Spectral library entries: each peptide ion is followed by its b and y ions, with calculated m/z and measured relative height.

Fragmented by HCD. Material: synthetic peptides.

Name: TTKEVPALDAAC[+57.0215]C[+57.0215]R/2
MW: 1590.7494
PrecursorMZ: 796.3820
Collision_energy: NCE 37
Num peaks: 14
175.119 5 y1
203.103 3 b2
331.198 6 b3
460.240 29 b4
495.180 2 y3
559.309 5 b5
566.217 2 y4
637.254 37 y5
752.281 7 y6
865.365 5 y7
936.403 5 y8
1033.455 100 y9
1132.524 12 y10
1261.566 10 y11

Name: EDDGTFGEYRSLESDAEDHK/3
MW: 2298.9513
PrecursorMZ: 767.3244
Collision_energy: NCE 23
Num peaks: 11
245.077 10 b2
284.172 15 y2
725.334 25 y12++
801.337 20 y7
818.366 95 y14++
891.900 100 y15++
930.380 20 y8
942.424 15 y16++
970.935 20 y17++
1028.448 40 y18++
1085.962 10 y19++

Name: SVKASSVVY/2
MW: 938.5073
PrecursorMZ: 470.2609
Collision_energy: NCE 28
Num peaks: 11
182.081 100 y1
187.108 3 b2
281.150 24 y2
315.203 1 b3
330.190 1 b7++
386.240 5 b4
473.272 40 b5
560.304 12 b6
659.372 76 b7
753.414 7 y7
758.441 28 b8